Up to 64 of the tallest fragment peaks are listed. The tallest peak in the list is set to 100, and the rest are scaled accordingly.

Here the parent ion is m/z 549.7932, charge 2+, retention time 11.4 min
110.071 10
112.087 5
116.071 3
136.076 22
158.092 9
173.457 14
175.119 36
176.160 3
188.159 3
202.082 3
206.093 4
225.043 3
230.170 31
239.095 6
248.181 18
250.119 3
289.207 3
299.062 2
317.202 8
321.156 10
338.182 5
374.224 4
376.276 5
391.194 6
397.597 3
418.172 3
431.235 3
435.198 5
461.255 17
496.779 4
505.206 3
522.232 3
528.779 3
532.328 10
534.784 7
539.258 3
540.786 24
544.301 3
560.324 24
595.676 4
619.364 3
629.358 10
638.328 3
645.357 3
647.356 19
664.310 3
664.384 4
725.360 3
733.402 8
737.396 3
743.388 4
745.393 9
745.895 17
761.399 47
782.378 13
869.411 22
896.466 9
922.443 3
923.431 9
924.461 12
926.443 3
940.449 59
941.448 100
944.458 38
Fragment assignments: 175.119 y1, 338.182 y2, 539.258 y4, 638.328 y5, 725.360 y6, 782.378 y7, 317.202 b1, 374.224 b2, 461.255 b3, 560.324 b4, 647.356 b5, 761.399 b6, 924.461 b7, 158.092 y1-17, 321.156 y2-17, 435.198 y3-17, 522.232 y4-17, 743.388 b6-18, 289.207 a1, 532.328 a4, 619.364 a5, 733.402 a6, 896.466 a7, 540.786 prec-18^2, 112.087 imm(R-17), 136.076 imm(Y), 230.170 tag ion
Top hit: [TMT6plex]-SGSVSNYR
Confidence in the match: high, 99%
Not ruled out: nothing close
Chemical formula: C43[13C]4H76N13[15N]O16
Precursor mass error: +4.6 ppm
Bond coverage: 7 of 7
Protein: 5'-AMP-activated protein kinase catalytic subunit alpha-1 (PRKAA1, Q13131)
Position in protein: 494-501
Neutral mass: 1097.572 Da
Stretches of unproven order: none

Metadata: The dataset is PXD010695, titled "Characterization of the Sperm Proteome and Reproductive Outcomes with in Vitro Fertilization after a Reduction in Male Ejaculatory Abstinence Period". Source species: Homo sapiens. Experimental condition: material: sperm from semen; clinical group: normal. Proteolysis was carried out with trypsin. Spectra were acquired by HCD fragmentation; the instrument was Orbitrap Fusion.